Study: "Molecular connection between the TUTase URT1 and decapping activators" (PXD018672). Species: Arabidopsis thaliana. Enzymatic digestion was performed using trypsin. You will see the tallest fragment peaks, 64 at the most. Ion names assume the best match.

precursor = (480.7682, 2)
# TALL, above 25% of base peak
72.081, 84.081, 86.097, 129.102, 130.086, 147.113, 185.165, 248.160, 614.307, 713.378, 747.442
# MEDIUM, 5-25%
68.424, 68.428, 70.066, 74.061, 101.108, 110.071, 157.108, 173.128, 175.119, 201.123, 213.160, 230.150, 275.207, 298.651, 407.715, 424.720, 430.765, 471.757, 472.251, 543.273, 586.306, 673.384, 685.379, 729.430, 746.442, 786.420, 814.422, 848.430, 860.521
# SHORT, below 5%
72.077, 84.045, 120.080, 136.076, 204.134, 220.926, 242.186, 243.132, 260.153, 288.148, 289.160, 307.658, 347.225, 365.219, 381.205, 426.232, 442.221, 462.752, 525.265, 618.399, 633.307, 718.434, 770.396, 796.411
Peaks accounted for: 72.081 immonium V; 129.102 y1-H2O; 147.113 y1; 248.160 y2; 84.081 immonium K-NH3; 614.307 b6; 130.086 y1-NH3; 713.378 b7; 685.379 a7; 74.061 immonium T; 230.150 y2-H2O; 471.757 p-H2O++; 70.066 immonium P; 814.422 b8; 786.420 y8-H2O; 201.123 y4-NH3++; 407.715 b8++; 472.251 p-NH3++; 543.273 b5; 101.108 immonium K; 673.384 y7; 298.651 b6-H2O++; 288.148 b2; 525.265 b5-H2O; 260.153 a2; 796.411 b8-H2O; 442.221 b4; 426.232 internal PGTAV; 307.658 b6++; 347.225 y3
Assignment: RMPGTAVTK
Posterior probability: 99%
Other contenders: none close
Mods: none
Chemical formula: C40H73N13O12S
Calculated monoisotopic mass: 959.5222 Da
Mass error: -0.4 ppm
Share of listed intensity explained: 61%
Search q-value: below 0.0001
Protein match: AP-4 complex subunit mu (AP4M, Q9SB50)
Position in protein: 164-172
Protein's organism: Arabidopsis thaliana
Residues whose order the peaks leave open: R1-M2, P3-G4